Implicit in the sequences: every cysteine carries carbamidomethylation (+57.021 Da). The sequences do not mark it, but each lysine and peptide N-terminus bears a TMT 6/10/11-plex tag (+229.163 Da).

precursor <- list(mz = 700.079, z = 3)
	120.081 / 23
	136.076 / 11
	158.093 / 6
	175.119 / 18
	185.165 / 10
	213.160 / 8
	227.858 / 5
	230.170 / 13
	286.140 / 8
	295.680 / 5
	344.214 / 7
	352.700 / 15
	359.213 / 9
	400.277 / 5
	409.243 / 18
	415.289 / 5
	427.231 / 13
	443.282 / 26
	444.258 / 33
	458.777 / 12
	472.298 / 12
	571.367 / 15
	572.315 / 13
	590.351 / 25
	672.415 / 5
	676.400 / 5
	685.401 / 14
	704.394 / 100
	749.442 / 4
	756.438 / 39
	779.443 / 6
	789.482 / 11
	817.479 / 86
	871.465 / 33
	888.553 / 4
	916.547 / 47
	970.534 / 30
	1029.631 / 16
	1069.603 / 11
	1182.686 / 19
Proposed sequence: NVFNLVLVVDALQPTAR
Probability: 99%
Modified residues: only the fixed ones
Monoisotopic mass: 2097.2149 Da
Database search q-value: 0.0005
Source protein: UDP-glucose:glycoprotein glucosyltransferase (Uggt, Q09332)
Matched peaks: 120.08 = imm. F, 158.09 = y1-NH3, 175.12 = y1, 185.17 = LV-CO internal, 213.16 = LV internal, 230.17 = whole tag, 286.14 = VDA internal, 344.21 = b1, 415.29 = a2, 427.23 = y4-NH3, 443.28 = b2, 444.26 = y4, 572.32 = y5, 590.35 = b3, 676.40 = a4, 685.40 = y6, 704.39 = b4, 756.44 = y7, 789.48 = a5, 817.48 = b5, 871.47 = y8, 888.55 = a6, 916.55 = b6, 970.53 = y9, 1029.63 = b7, 1069.60 = y10, 1182.69 = y11

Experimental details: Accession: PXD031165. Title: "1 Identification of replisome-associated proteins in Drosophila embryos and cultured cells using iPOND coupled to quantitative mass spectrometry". The sample derives from Drosophila melanogaster. Conditions of this sample: extract: iPOND streptavidin pull-down of EdU-labelled nascent chromatin; multiplexed conditions: EdU pulse and thymidine chase replicates. enzyme=trypsin. Fragmentation used: HCD.